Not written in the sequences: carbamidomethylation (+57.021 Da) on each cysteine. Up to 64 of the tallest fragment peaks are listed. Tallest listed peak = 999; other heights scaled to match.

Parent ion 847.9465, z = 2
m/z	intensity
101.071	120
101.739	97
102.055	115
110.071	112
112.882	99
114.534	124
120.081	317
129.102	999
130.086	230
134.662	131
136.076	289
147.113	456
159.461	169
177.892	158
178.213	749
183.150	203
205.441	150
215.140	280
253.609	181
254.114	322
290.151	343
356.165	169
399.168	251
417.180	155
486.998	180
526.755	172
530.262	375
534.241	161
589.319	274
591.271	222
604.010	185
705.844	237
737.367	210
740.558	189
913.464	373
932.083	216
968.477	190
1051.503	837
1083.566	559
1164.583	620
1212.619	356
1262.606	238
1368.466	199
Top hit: unknown
Precursor neutral mass: 1693.878 Da

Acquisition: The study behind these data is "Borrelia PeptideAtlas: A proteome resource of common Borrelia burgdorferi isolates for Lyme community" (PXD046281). Taxonomy: Borreliella burgdorferi. Sample details: run type: fraction series; strain: B31-5A4; extract: total proteome, high pH reversed-phase fractionation; fraction: fraction 7.